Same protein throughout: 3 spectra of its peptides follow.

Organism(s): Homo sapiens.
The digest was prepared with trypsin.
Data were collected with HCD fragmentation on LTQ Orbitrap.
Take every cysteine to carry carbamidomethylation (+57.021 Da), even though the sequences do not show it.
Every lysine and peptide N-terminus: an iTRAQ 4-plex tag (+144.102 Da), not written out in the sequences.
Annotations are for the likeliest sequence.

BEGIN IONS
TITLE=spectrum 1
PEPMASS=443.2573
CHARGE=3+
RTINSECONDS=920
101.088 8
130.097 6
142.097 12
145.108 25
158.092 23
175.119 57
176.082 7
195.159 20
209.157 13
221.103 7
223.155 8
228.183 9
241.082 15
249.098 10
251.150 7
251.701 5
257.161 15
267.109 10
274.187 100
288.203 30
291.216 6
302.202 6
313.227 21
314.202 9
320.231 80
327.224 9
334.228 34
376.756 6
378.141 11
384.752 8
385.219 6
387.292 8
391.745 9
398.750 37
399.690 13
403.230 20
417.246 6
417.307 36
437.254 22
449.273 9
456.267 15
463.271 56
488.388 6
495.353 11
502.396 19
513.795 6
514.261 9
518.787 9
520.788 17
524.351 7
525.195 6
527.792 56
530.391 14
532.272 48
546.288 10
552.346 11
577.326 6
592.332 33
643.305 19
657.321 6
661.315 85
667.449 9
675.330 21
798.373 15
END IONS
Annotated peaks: 175.119 y1 +R, 274.187 y2 +V, 403.230 y3 +E, 532.272 y4 +E, 661.315 y5 +E, 798.373 y6 +H, 399.690 y6^2+, 417.307 b1 +K, 209.157 b1^2+, 530.391 b2 +I, 667.449 b3 +H, 334.228 b3^2+, 398.750 b4^2+ +E, 463.271 b5^2+ +E, 527.792 b6^2+ +E, 577.326 b7^2+ +V, 158.092 y1-NH3, 257.161 y2-NH3, 385.219 y3-H2O, 514.261 y4-H2O, 643.305 y5-H2O, 518.787 b6-H2O^2+, 502.396 a2, 437.254 p-H2O^3+, 223.155 internal IH-CO, 249.098 internal HE-H2O, 251.150 internal IH, 267.109 internal HE, 525.195 internal HEEE, 145.108 tag ion
Best candidate: KIHEEEVR [0.99]

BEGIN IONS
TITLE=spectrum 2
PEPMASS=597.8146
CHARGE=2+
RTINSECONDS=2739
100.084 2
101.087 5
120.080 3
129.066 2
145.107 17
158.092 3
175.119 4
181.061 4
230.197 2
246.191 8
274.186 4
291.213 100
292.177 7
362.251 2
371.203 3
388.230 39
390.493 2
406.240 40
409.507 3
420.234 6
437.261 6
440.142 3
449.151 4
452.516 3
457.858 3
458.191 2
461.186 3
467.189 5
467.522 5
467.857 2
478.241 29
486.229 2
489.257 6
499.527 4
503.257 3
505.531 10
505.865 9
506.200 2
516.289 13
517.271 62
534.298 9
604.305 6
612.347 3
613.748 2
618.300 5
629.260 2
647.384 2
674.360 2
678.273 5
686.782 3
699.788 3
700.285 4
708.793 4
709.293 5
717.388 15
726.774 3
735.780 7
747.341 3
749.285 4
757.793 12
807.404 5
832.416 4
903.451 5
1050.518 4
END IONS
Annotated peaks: 175.119 y1 +R, 388.230 y4 +AAA, 503.257 y5 +D, 604.305 y6 +T, 717.388 y7 +L, 832.416 y8 +D, 903.451 y9 +A, 292.177 b1 +F, 478.241 b3 +AD, 807.404 b6 +LTD, 158.092 y1-NH3, 371.203 y4-NH3, 486.229 y5-NH3, 674.360 b5-H2O, 120.080 F immonium
Best candidate: FADLTDAAAR [0.99]

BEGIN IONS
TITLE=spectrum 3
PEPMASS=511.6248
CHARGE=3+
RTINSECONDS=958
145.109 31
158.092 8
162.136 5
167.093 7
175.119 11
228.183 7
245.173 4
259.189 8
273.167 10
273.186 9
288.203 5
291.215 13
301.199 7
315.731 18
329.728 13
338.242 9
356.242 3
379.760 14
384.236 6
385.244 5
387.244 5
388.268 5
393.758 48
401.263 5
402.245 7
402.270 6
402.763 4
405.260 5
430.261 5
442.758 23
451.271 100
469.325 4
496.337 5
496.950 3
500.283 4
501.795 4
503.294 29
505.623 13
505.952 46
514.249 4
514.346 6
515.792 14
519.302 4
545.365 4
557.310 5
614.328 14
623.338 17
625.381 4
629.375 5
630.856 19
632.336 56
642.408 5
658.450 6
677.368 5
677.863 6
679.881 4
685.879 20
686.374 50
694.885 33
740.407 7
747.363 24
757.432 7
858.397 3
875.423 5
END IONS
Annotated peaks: 175.119 y1 +R, 288.203 y2 +L, 402.245 y3 +N, 503.294 y4 +T, 632.336 y5 +E, 747.363 y6 +D, 875.423 y7 +Q, 630.856 y9^2+ +KL, 273.167 b1 +Q, 545.365 b2 +K, 273.186 b2^2+, 658.450 b3 +L, 329.728 b3^2+, 393.758 b4^2+ +Q, 451.271 b5^2+ +D, 515.792 b6^2+ +E, 623.338 b8^2+ +TN, 679.881 b9^2+ +L, 158.092 y1-NH3, 384.236 y3-H2O, 614.328 y5-H2O, 858.397 y7-NH3, 385.244 b4-NH3^2+, 442.758 b5-NH3^2+, 557.310 b7-H2O^2+, 245.173 a1, 505.623 p-H2O^3+, 505.952 p-NH3^3+, 514.346 internal KLQ, 629.375 internal KLQD, 145.109 tag ion
Best candidate: QKLQDETNLR [0.99]

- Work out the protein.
  Glial fibrillary acidic protein (GFAP, P14136).

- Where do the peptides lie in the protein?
  QKLQDETNLR (153-162), KIHEEEVR (202-209), FADLTDAAAR (261-270).

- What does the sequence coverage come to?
  6% of the sequence (28 out of 432 residues).